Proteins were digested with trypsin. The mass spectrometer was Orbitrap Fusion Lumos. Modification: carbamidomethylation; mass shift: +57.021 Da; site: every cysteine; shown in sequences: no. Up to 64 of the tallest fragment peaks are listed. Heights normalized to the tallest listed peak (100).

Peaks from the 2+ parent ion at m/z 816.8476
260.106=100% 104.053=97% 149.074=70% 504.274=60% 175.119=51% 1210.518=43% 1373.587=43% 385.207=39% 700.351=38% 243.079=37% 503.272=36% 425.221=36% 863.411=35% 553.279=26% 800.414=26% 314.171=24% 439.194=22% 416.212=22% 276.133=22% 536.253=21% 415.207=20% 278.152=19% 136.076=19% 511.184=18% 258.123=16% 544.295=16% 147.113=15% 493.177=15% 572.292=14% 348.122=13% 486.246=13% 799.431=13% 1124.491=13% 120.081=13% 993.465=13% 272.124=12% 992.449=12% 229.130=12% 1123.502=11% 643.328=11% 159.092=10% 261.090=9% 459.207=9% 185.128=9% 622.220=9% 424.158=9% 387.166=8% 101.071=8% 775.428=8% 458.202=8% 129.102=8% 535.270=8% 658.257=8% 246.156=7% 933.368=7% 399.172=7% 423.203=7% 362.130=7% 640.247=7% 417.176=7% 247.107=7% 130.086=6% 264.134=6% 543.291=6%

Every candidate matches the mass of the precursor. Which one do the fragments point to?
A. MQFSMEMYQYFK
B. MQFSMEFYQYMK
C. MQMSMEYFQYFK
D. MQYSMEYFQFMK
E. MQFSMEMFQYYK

Pick D, MQYSMEYFQFMK.

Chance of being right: 99%
What each peak is: imm(Q) 101.071; imm(M) 104.053; imm(F) 120.081; y1-H2O 129.102; y1-NH3 130.086; imm(Y) 136.076; y1 147.113; b2-NH3 243.079; b2 260.106; int ME 261.090; int FQ 276.133; y2 278.152; int SME 348.122; int FQF 423.203; y3 425.221; int YFQ 439.194; b4-NH3 493.177; int YSME 511.184; y4-H2O 535.270; y4-NH3 536.253; y4 553.279; y5 700.351; y6 863.411; y7 992.449; y8 1123.502; y9 1210.518; y10 1373.587